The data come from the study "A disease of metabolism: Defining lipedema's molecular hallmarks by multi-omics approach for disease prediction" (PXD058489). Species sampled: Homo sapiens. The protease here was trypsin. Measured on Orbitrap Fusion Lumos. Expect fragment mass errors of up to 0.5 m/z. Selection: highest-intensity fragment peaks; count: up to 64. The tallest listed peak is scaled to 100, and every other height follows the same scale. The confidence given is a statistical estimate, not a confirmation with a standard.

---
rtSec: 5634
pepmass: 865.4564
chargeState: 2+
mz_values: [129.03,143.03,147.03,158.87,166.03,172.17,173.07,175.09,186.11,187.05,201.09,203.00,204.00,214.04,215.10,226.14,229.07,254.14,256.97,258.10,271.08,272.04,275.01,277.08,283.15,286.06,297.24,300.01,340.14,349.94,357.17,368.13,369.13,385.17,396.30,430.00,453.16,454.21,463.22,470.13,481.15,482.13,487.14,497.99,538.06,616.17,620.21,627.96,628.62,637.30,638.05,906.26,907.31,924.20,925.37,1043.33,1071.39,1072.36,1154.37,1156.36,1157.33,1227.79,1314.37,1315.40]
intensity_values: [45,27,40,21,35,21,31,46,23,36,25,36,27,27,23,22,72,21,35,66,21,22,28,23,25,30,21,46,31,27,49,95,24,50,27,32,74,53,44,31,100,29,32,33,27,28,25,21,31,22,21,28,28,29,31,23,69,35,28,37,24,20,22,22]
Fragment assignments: 129.03 [a1 or y1-H2O] | 147.03 [y1] | 275.01 [y2] | 538.06 [b4] | 924.20 [b8] | 1071.39 [b9] | 1072.36 [b9 M+1]
Best match: RAYFNGQSFIASIQK
How sure: good
Other contenders: none
Mods: none; Formula: C79H120N22O22; Mass error: +2.0 ppm; Bonds covered: 5 of 14; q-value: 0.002; Species: Homo sapiens; Order not shown by the fragments: R1-F4, N5-S8, I10-I13